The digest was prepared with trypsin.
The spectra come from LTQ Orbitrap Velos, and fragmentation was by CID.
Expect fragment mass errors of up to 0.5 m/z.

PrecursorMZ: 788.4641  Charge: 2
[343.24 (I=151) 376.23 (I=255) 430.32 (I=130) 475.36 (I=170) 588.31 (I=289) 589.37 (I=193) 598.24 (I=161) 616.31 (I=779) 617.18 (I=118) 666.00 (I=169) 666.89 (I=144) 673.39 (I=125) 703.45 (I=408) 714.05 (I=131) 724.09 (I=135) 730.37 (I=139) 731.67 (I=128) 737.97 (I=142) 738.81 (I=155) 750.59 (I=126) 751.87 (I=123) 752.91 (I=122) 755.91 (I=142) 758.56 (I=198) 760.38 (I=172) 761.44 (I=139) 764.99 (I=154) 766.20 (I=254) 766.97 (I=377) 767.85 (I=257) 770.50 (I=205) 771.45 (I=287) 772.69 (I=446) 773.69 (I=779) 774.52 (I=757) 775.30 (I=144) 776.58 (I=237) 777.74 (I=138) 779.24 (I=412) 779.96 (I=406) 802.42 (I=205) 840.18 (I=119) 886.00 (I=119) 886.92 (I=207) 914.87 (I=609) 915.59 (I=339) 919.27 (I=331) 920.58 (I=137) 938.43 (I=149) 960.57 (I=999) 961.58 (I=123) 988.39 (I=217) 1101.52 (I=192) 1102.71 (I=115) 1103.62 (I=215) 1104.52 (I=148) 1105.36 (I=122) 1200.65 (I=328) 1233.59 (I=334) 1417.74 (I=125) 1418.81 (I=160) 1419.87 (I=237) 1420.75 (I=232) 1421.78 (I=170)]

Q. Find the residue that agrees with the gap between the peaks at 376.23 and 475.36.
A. Here the gap is 99.13, a match for valine (V) with its residue mass of 99.07.

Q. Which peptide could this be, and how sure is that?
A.
1. (tmt)-LSADGEWLVK(tmt), secure, 99%

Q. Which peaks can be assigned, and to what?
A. y6 960.57; b4 616.31; prec-18(2+) 779.24; y9 1233.59; b9 1200.65; y3 or a4 588.31; y1 376.23; b7 988.39; b6 802.42; b8 1101.52; y2 475.36; b4-18 598.24; b1 343.24; b2 430.32; b5 673.39; y6 iso1 961.58; b4 iso1 617.18; b8 iso1 1102.71

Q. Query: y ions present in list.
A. y1, y2, y6 and y9.

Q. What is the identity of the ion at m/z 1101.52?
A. m/z 1101.52 is identified as b8, representing the first 8 residues (LSADGEWL), charge 1+.

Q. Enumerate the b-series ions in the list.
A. b1, b2, b4, b5, b6, b7, b8 and b9.

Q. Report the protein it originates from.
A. DNA polymerase subunit gamma-1 (Polg, P54099), residues 976 to 985.